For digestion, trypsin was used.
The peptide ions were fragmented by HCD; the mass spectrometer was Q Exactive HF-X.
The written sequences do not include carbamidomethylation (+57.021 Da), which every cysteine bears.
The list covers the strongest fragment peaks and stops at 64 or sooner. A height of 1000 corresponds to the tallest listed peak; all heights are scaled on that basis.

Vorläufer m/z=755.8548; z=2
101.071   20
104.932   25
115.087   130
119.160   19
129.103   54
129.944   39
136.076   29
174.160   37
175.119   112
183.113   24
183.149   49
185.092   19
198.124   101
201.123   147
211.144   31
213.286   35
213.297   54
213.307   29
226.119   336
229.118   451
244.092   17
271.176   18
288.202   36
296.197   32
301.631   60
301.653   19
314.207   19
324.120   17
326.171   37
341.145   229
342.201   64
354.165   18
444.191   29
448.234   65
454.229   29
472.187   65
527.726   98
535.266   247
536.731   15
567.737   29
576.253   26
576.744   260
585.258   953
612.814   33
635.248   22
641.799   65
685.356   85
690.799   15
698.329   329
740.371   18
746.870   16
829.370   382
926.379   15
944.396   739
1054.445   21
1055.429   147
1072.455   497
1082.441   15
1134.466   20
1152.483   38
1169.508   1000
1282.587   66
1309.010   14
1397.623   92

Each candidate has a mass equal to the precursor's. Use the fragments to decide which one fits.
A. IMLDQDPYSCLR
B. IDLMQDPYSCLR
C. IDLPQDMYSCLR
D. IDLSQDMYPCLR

C; IDLPQDMYSCLR. Matches among the b and y ions: 6 for A, 12 for B, 16 for C and 10 for D.

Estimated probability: 99%
Labelled peaks: 1169.508 [y9+] | 585.258 [y9++] | 944.396 [y7+] | 1072.455 [y8+] | 229.118 [b2+] | 829.370 [y6+] | 226.119 [internal PQ] | 698.329 [y5+] | 576.744 [y9-NH3++] | 535.266 [y4+] | 341.145 [internal PQD] | 1055.429 [y8-NH3+] | 201.123 [a2+] | 175.119 [y1+] | 198.124 [internal PQ-CO] | 527.726 [y8-H2O++] | 1397.623 [y11+] | 1282.587 [y10+] | 472.187 [internal PQDM] | 641.799 [y10++] | 448.234 [y3+] | 342.201 [b3+] | 183.149 [internal LP-CO] | 1152.483 [y9-NH3+] | 326.171 [internal DLP] | 288.202 [y2+] | 211.144 [internal LP] | 454.229 [internal DLPQ] | 136.076 [imm Y] | 576.253 [y9-H2O++] | 635.248 [internal PQDMY] | 1054.445 [y8-H2O+] | 101.071 [imm Q] | 314.207 [a3+] | 271.176 [y2-NH3+] | 244.092 [internal QD] | 690.799 [y11-NH3++] | 536.731 [y8++] | 926.379 [y7-H2O+]